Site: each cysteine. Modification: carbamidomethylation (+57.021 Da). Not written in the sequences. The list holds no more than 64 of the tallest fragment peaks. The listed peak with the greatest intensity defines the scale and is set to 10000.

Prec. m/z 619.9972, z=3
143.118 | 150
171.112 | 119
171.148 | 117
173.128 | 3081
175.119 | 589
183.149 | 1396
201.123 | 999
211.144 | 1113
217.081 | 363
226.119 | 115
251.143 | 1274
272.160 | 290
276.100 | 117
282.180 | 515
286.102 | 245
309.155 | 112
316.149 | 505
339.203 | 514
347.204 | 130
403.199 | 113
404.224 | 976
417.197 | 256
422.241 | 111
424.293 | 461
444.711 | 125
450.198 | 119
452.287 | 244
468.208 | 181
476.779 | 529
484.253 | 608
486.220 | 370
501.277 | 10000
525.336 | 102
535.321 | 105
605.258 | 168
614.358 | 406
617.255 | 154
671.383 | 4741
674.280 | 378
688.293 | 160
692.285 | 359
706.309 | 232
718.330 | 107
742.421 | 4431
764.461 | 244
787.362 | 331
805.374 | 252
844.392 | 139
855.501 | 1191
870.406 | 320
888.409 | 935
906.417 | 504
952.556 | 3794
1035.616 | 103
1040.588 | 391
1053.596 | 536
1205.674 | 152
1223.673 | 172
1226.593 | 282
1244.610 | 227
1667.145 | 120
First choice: SLDTSMGLTPLAGLPGATR
Confidence: almost certain, 99%
Mods: none | Precursor mass error: +1.7 ppm | Explained intensity: 91% | Bond coverage: 14 of 18 | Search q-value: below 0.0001 | Protein match: Probable acetate kinase (SMACR_04303, A0A8S8ZY34) | Neutral mass: 1856.970 Da | Order taken from the database: S1-L2, S5-G7, A17-T18
Fragment ions: {"int GL-CO": 143.12, "int GL": 171.11, "a2": 173.13, "y1": 175.12, "int PL-CO": 183.15, "b2": 201.12, "int PL": 211.14, "int DT": 217.08, "int PGA": 226.12, "y5^2": 251.14, "int GLT": 272.16, "int SMG": 276.10, "int PLA": 282.18, "b3": 316.15, "int PLAG": 339.20, "y3": 347.20, "int MGLT": 403.20, "y4": 404.22, "b4": 417.20, "int PLAGL": 452.29, "y10^2": 476.78, "y5-NH3": 484.25, "b5-H2O": 486.22, "y5": 501.28, "y6": 614.36, "b6-H2O": 617.26, "y7": 671.38, "b7-H2O": 674.28, "b7": 692.29, "y8": 742.42, "b8-H2O": 787.36, "b8": 805.37, "y9": 855.50, "b9-H2O": 888.41, "b9": 906.42, "y10": 952.56, "y11": 1053.60, "b13-H2O": 1226.59, "b13": 1244.61}

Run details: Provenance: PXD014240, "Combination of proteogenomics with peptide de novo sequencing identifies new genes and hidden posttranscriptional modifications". The sample was obtained from Sordaria macrospora. Sample details: strain: R19027 (wild type); genotype: wild type; genome: PRJNA391581; material: mycelium; time: 7 days; medium: BMM liquid medium; method: trypsin digestion, pH 8. Digestion enzyme: trypsin.